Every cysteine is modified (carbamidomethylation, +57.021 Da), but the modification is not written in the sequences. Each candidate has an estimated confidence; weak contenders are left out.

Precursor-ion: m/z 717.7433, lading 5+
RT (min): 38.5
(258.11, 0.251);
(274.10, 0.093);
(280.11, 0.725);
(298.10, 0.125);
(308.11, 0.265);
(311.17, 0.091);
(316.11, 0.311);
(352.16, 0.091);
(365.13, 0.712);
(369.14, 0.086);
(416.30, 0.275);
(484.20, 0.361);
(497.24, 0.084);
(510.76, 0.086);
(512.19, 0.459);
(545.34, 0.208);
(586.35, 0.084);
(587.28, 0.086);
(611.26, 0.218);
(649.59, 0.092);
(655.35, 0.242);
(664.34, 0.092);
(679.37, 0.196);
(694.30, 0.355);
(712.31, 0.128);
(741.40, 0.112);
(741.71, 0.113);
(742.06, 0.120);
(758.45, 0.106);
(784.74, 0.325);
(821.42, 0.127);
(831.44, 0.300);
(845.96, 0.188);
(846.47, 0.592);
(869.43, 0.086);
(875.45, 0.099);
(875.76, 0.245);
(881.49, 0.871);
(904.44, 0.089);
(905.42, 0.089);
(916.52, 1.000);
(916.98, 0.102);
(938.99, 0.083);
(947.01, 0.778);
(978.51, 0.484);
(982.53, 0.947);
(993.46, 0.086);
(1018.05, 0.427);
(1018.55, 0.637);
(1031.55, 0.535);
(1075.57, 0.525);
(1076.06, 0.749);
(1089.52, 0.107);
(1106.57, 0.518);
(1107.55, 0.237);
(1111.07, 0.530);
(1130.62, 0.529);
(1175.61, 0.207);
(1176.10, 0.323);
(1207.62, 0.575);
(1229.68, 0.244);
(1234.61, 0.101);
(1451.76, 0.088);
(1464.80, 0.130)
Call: CFGFVTYSSGEEADAAMAARPHVVDGTNVELKR [99%]
Chemical formula: C154H238N44O51S2
Theoretical neutral mass: 3583.6824 Da
Protein match: Heterogeneous nuclear ribonucleoprotein A0 (LOC106611976, A0ABM3F9M0)
Protein positions: 50-82
Taxon: Salmo salar
Labelled peaks:
m/z 916.52: y8+
m/z 982.53: y18++
m/z 881.49: y16++
m/z 947.01: y17++
m/z 280.11: a2+
m/z 365.13: b3+
m/z 1018.55: y19++ iso1
m/z 1031.55: y9+
m/z 1111.07: y21++
m/z 1130.62: y10+
m/z 1075.57: y20++
m/z 512.19: b4+
m/z 1018.05: y19++
m/z 484.20: a4+
m/z 694.30: b6-H2O+
m/z 316.11: int. GEE
m/z 416.30: y3+
m/z 308.11: b2+
m/z 258.11: int. ADA
m/z 1229.68: y11+
m/z 655.35: y18+++
m/z 611.26: b5+
m/z 545.34: y4+
m/z 1175.61: y22++
m/z 845.96: y15++
m/z 712.31: b6+
m/z 298.10: int. GEE-H2O
m/z 758.45: y6+
m/z 352.16: int. FGF

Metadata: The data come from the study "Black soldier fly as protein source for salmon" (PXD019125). The sample under study is from Salmo salar. Conditions of this sample: material: skin mucus; time: 7 weeks of feeding. Cleavage enzyme: trypsin. Fragmentation was carried out by HCD, with Q Exactive as the instrument.